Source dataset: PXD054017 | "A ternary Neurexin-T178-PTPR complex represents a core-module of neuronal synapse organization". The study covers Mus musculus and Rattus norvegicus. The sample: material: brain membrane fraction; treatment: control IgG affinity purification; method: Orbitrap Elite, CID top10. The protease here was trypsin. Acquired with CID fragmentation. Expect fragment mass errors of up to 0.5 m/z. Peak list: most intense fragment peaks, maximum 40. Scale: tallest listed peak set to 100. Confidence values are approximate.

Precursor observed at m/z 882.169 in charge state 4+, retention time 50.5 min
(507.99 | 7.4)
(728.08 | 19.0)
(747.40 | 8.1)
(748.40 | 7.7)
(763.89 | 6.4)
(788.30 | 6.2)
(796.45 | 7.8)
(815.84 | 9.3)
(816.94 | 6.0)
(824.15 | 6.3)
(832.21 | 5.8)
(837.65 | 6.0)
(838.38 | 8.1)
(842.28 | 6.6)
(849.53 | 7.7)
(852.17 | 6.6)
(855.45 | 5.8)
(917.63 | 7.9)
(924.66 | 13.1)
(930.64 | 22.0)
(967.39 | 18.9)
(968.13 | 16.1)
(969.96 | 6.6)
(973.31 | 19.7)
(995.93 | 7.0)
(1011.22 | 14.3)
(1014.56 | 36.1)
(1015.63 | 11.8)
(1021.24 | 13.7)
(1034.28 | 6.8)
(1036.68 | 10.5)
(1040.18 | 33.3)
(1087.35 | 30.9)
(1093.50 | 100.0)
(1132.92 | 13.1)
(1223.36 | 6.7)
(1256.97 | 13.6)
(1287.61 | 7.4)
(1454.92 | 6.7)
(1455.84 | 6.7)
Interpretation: TM[Oxidation]C[Carbamidomethyl]SLQESGAYQLHQALHPSAGQPGLETEAAAR, 90%
Chemical formula: C147H233N45O52S2 | Calculated mass: 3524.6413 Da | Explained intensity: 76% | Bonds covered: 12 of 32 | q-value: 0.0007 | Protein match: IQ motif and SEC7 domain-containing protein 3 (Iqsec3, Q3TES0) | Organism: Mus musculus | Measured neutral mass: 3524.647 Da | Order not shown by the fragments: T1-M2, E7-A10, Y11-L13, H14-L17, P19-Q23, G25-L26, E27-R33
Labelled peaks: 507.99 -> y10++ | 728.08 -> y15++ | 747.40 -> y7+ | 796.45 -> y16++ | 815.84 -> y23+++ | 838.38 -> a7+ or b23+++ | 917.63 -> y9+ | 924.66 -> y27-H2O+++ | 930.64 -> y27+++ | 968.13 -> b17++ | 973.31 -> y28+++ | 1011.22 -> y29+++ | 1014.56 -> y10+ | 1015.63 -> y10+ iso1 | 1021.24 -> y20++ | 1036.68 -> b18++ | 1040.18 -> y30+++ | 1087.35 -> y31-H2O+++ | 1093.50 -> y31+++ | 1132.92 -> y22-H2O++ or y22-NH3++ | 1223.36 -> y23++ | 1256.97 -> b23++